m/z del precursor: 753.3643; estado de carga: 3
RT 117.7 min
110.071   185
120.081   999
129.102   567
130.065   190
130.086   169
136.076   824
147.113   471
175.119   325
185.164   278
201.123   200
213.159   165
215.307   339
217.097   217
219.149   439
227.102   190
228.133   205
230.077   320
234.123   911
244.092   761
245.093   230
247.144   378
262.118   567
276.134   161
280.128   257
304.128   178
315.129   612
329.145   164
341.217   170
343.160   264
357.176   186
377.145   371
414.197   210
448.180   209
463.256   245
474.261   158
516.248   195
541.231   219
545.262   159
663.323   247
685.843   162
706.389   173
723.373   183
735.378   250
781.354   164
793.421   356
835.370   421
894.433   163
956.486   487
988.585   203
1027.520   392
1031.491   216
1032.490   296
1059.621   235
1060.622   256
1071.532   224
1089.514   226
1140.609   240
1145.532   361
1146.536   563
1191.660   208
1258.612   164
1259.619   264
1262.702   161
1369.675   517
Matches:
  NFDALNDVNN(deam)LAYSASC(cam)IKK: tentative
  NFDALNDVN(deam)NLAYSASC(cam)IKK: tentative
Fragment matches (first sequence): {"120.081": "F immonium", "129.102": "y1-H2O", "130.086": "y1-NH3", "136.076": "Y immonium", "147.113": "y1", "234.123": "a2", "245.093": "b2-NH3", "262.118": "b2", "329.145": "int NDV", "343.160": "int LND", "377.145": "b3", "414.197": "int DALN", "448.180": "b4", "706.389": "y6", "793.421": "y7", "956.486": "y8", "1027.520": "y9", "1140.609": "y10", "1369.675": "y12"}

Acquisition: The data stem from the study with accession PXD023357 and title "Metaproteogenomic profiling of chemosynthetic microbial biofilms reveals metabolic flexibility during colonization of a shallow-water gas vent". Proteolysis was carried out with trypsin.